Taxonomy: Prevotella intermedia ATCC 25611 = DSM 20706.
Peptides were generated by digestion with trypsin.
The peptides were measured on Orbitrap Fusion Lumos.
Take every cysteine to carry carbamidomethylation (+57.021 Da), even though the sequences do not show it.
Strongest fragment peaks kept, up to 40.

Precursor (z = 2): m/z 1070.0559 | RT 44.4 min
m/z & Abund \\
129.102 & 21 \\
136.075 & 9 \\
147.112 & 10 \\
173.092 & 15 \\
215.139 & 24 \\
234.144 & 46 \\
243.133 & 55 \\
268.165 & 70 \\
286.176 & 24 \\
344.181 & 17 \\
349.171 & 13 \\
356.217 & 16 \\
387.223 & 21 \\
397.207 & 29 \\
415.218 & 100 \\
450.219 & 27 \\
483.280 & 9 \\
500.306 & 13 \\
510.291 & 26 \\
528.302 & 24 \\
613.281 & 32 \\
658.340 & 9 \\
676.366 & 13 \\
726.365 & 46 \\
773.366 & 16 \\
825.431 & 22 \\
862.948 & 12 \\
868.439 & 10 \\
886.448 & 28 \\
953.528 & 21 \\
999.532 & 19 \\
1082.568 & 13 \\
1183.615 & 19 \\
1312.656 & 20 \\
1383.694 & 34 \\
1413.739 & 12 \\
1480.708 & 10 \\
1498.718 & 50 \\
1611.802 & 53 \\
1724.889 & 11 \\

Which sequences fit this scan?
ATIEILDAETEKVLYTDSK
Reliability: firm

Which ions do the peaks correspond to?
[(415.218, "b4"), (268.165, "b3-H2O"), (243.133, "internal-IE"), (1611.802, "y14"), (1498.718, "y13"), (726.365, "y6"), (234.144, "y2"), (1383.694, "y12"), (613.281, "y5"), (397.207, "b4-H2O"), (450.219, "y4"), (510.291, "b5-H2O"), (286.176, "b3"), (528.302, "b5"), (215.139, "internal-TI"), (825.431, "y7"), (129.102, "y1-H2O"), (953.528, "y8"), (387.223, "a4"), (1312.656, "y11"), (1183.615, "y10"), (344.181, "internal-TIE"), (356.217, "internal-IEI"), (173.092, "b2"), (500.306, "a5"), (349.171, "y3"), (1082.568, "y9"), (862.948, "y15²⁺"), (1413.739, "b13"), (1724.889, "y15"), (1480.708, "y13-H2O"), (147.112, "y1"), (136.075, "imm Y")]

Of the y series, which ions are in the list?
y1, y2, y3, y4, y5, y6, y7, y8, y9, y10, y11, y12, y13, y14 and y15.

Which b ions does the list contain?
b2, b3, b4, b5 and b13.